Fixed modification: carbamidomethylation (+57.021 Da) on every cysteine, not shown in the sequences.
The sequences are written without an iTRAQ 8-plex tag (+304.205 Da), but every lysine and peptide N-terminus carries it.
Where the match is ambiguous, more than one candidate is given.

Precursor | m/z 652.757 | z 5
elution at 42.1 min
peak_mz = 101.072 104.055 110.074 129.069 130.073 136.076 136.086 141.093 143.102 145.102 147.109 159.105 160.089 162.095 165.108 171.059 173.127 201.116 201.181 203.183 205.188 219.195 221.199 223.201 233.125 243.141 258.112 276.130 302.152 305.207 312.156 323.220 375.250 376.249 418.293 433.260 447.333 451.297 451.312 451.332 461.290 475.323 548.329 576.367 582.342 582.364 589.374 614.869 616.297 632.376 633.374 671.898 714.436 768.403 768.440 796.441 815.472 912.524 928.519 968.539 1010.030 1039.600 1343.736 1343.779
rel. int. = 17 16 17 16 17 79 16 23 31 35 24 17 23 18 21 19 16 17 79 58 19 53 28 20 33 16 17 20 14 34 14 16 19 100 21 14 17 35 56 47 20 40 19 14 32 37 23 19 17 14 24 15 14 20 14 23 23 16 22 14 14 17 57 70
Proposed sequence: AVTGYKDPYTGEQISLFQAMK
Reliability: confident, 99%
Other contenders: none in contention
Molecular formula: C127[13C]21H235N34[15N]3O42S
Share of listed intensity explained: 28%
Bonds covered: 10 of 20
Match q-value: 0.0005
From protein: Plectin (Plec, Q9QXS1)
Taxon: Mus musculus
Order not fixed by the main ion series: G4-Y5, P8-Q13, I14-L16, F17-A19
Matched peaks: 451.312 (y1) | 582.364 (y2) | 928.519 (y5) | 376.249 (b1) | 475.323 (b2) | 576.367 (b3) | 796.441 (b5) | 614.869 (b6++) | 1343.779 (b7) | 1010.030 (b13++) | 104.055 (M immonium) | 136.076 (Y immonium)

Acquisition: The origin of the sample is Mus musculus. Sample details: material: cultured fibroblast cells; time: 24 h treatment; medium: DMEM with 10% fetal bovine serum; mixed in run: normal NIH-3T3 and Ras-transformed NIH-3T3 cells treated with vehicle (DMSO), geldanamycin, PU-H71 or pochoxime A. Digestion protease: trypsin. Acquisition instrument: TripleTOF 5600.